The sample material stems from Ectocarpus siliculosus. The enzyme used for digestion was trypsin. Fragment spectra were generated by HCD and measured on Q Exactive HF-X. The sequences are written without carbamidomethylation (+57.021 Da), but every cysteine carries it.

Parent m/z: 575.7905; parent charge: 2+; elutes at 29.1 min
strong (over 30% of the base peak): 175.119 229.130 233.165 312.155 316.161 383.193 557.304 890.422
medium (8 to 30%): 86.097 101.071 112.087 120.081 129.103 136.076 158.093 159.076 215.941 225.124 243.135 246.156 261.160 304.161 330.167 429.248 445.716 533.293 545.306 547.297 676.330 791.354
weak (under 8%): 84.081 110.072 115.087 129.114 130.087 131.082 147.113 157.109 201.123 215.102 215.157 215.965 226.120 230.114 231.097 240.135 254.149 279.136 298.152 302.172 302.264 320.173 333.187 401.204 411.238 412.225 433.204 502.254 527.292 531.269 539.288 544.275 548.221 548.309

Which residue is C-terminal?
That is arginine (R).

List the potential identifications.
FIVDKDEER (confidence 99%)

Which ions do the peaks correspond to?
{"84.081": "imm K-NH3", "86.097": "imm L/I", "112.087": "imm R-NH3", "120.081": "imm F", "129.114": "imm R", "157.109": "y1-H2O", "158.093": "y1-NH3", "175.119": "y1", "233.165": "a2", "261.160": "b2", "304.161": "y2", "433.204": "y3", "445.716": "y7 2+", "502.254": "y8 2+", "676.330": "y5", "791.354": "y6", "890.422": "y7"}

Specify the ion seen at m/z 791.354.
You are looking at y6 at m/z 791.354, which corresponds to the last 6 residues (DKDEER), charge 1+.

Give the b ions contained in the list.
b2.